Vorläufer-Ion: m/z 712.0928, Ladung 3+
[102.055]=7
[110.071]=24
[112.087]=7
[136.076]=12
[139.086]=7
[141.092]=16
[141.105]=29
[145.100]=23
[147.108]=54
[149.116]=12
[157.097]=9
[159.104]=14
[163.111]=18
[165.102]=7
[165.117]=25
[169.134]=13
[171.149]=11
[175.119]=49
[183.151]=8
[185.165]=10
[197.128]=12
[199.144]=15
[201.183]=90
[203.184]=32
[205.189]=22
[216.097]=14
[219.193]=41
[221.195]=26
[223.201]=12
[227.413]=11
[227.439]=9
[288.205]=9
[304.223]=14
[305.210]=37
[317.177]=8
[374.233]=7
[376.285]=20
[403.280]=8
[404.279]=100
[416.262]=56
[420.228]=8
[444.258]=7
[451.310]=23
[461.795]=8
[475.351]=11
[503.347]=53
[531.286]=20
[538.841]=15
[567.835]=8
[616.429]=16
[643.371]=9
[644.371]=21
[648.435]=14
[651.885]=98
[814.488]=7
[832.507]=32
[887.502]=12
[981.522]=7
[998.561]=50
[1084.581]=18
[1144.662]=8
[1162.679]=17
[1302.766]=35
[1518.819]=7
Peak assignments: {"Imm-E": 102.055, "Imm-R-NH3": 112.087, "y1": 175.119, "y2": 288.205, "tag ion": 305.210, "a1": 376.285, "b1": 404.279, "y3": 416.262, "a2": 475.351, "b2": 503.347, "y4": 531.286, "y6++": 538.841, "b3": 616.429, "y8-NH3++": 643.371, "y5": 644.371, "y8++": 651.885, "b5-H2O": 814.488, "b5": 832.507, "y8": 1302.766, "y10": 1518.819}
Possible identities:
1) (itraq8)-VVITDPEK(itraq8)LDQIR 99%
Mods: an iTRAQ 8-plex tag on the N-terminus and an iTRAQ 8-plex tag on K8 | Molecular formula: C81[13C]14H164N24[15N]2O28 | Theoretical neutral mass: 2133.2619 Da | Precursor error: -2.5 ppm | Matched intensity: 43% | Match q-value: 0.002 | Measured neutral mass: 2133.257 Da

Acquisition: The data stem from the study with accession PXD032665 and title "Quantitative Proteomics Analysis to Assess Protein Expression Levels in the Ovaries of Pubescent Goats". Biological source: Capra hircus. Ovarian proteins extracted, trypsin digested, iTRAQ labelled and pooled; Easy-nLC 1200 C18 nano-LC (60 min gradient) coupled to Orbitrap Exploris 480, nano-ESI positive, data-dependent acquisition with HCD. Conditions of this sample: strain: Anhui white goat; material: ovary; itraq mix: prepubertal and pubertal ovaries. enzyme=trypsin.